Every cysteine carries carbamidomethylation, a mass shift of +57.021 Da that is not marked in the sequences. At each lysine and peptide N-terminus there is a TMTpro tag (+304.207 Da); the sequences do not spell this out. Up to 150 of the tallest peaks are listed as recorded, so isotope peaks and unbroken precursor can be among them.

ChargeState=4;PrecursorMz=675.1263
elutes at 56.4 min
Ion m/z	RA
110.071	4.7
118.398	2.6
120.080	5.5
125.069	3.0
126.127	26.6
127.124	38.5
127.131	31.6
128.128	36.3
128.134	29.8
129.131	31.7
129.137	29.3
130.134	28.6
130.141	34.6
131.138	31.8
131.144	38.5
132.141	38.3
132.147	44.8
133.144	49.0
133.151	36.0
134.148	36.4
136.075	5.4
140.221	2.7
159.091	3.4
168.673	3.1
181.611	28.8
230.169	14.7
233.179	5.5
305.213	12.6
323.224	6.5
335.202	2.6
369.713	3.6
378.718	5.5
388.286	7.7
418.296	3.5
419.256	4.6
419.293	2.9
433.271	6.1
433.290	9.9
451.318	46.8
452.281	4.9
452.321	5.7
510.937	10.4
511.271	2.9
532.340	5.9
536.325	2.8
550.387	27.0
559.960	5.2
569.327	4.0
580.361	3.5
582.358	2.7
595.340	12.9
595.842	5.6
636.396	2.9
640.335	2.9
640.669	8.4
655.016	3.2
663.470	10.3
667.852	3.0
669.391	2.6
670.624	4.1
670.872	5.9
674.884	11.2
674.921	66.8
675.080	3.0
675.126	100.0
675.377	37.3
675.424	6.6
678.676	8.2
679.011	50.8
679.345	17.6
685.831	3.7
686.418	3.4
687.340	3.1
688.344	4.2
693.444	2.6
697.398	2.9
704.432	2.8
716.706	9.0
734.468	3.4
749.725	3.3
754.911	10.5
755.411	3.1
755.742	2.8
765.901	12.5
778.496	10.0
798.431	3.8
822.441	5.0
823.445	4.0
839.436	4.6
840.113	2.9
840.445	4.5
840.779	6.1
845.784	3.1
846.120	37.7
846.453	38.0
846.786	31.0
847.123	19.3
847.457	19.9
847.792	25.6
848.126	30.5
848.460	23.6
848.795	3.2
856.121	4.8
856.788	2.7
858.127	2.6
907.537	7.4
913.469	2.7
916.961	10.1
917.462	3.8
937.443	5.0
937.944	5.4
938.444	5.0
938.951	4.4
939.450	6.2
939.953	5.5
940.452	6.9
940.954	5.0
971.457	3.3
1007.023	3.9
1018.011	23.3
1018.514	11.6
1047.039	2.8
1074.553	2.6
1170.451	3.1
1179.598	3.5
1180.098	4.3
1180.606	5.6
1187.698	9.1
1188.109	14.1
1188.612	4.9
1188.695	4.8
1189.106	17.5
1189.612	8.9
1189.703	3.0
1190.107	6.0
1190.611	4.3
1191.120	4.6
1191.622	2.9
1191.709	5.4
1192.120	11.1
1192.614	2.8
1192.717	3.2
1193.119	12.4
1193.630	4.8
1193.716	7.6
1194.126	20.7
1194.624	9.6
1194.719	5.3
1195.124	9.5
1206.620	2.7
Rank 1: QKPSNTEDFIEDIVK and a sodium ion in place of a proton (+21.982 Da), position not fixed by the fragments (90%)
Taxon: Homo sapiens; Observed mass: 2696.476 Da
Fragment ions:
120.08: F immonium
126.13: tag reporter
127.12: tag reporter
127.13: tag reporter
128.13: tag reporter
128.13: tag reporter
129.13: tag reporter
129.14: tag reporter
130.13: tag reporter
130.14: tag reporter
131.14: tag reporter
131.14: tag reporter
132.14: tag reporter
132.15: tag reporter
133.14: tag reporter
133.15: tag reporter
134.15: tag reporter
305.21: whole tag
433.27: b1
433.29: b2^2
451.32: y1
452.32: y1 M+1
550.39: y2
582.36: b5^2
663.47: y3
670.62: parent-18^4
670.87: parent-17^4
675.13: parent^4
675.38: parent^4 M+1
697.40: b7^2
765.90: b8^2
778.50: y4
839.44: b9^2
907.54: y5
916.96: y13^2
917.46: y13^2 M+1
1018.01: b12^2
1018.51: b12^2 M+1
1074.55: b13^2

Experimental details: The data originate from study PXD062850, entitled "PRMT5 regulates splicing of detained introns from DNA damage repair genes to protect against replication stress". Sampled organism(s): Homo sapiens. Sample details: material: Merkel cell carcinoma cells. The enzyme used for digestion was trypsin. Peptides were fragmented with HCD and the spectra were recorded on Orbitrap Eclipse.